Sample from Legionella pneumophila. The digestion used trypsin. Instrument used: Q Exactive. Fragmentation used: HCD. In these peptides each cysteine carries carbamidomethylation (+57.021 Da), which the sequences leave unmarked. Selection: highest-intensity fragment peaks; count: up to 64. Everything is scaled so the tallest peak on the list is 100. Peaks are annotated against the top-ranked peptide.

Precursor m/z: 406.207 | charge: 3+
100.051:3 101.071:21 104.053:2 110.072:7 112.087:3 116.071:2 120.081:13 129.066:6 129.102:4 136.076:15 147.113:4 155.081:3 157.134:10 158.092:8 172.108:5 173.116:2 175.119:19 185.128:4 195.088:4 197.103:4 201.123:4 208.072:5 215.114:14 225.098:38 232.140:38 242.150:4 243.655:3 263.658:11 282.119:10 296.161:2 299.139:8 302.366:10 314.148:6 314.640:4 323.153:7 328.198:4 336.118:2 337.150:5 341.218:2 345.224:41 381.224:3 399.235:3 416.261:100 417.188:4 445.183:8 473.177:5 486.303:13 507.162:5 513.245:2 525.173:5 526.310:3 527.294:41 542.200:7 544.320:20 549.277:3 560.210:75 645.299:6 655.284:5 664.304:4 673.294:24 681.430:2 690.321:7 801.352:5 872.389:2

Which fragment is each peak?
y1 +R = 175.12, y2 +G = 232.14, y3 +I = 345.22, y3++ = 173.12, y4 +A = 416.26, y5 +Q = 544.32, b2 +SH = 225.10, b3 +G = 282.12, b4 +Y = 445.18, b5 +D = 560.21, b6 +L = 673.29, b6++ = 337.15, b7 +Q = 801.35, b8 +A = 872.39, y1-NH3 = 158.09, y2-NH3 = 215.11, y3-NH3 = 328.20, y4-NH3 = 399.24, y5-NH3 = 527.29, b5-H2O = 542.20, b6-H2O = 655.28, a2 = 197.10, a4 = 417.19, a6 = 645.30, internal AI-CO = 157.13, internal AI = 185.13, internal HG = 195.09, internal LQ = 242.15, internal GYD = 336.12, internal HGYD = 473.18, imm Q = 101.07, imm H = 110.07, imm R-NH3 = 112.09, imm Y = 136.08

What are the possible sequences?
  SHGYDLQAIGR, near certain

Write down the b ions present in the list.
b2, b3, b4, b5, b6, b7 and b8.

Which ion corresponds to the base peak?
The peak at m/z 416.261 belongs to y4, i.e. the last 4 residues (AIGR), charge 1+.

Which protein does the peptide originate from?
MetQ/NlpA family lipoprotein (C3928_09225, A0A2S6EYH5), residues 94 to 104; number of other genes with the same peptide: 4.